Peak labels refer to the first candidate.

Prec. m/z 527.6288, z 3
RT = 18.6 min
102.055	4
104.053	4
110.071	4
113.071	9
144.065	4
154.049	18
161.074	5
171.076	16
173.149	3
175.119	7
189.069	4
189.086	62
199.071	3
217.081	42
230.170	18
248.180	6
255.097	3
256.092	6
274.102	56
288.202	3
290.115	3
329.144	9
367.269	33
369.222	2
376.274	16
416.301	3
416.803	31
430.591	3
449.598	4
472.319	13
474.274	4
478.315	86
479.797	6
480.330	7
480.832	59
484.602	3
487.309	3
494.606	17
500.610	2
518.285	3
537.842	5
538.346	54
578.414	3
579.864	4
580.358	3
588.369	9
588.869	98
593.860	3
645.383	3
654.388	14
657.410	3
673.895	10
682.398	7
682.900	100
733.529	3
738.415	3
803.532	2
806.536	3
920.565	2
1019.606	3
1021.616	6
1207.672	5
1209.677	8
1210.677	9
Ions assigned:
- y1+ +K[TMT6plex], 376.27
- y2+ +K[TMT6plex], 733.53
- y2++, 367.27
- y3++ +V, 416.80
- y4++ +Q, 480.83
- y5++ +D, 538.35
- y6++ +T, 588.87
- y7++ +M, 654.39
- y8++ +G, 682.90
- b2+ +SE, 217.08
- b3+ +G, 274.10
- y4-NH3++, 472.32
- y6-H2O++, 579.86
- y6-NH3++, 580.36
- y7-H2O++, 645.38
- y8-H2O++, 673.90
- y9-H2O++, 738.42
- b2-H2O+, 199.07
- b3-H2O+, 256.09
- a2+, 189.09
- internal-GM-CO, 161.07
- internal-GM, 189.07
- internal-GMT, 290.12
- imm E, 102.06
- imm M, 104.05
- intact tag, 230.17
Sequence: SEGMTDQVK[TMT6plex]K[TMT6plex] (confidence 99%)
Chemical formula: C61[13C]8H119N15[15N]2O22S
Monoisotopic mass: 1579.8645 Da
Bonds covered: 8 of 9
Source protein: Ataxin 2-like (atxn2l, F1QA42)
Species: Danio rerio
Observed mass: 1579.865 Da
Order taken from the database: S1-E2

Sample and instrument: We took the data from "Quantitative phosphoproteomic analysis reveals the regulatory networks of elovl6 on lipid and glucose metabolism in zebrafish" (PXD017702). The sample was prepared from Danio rerio. Sample conditions: material: liver; extract: IMAC phosphopeptide enrichment; tmt mix: wild type and elovl6 knockout livers. The digest was prepared with trypsin. The instrument in this experiment was Q Exactive Plus; ions were fragmented by HCD.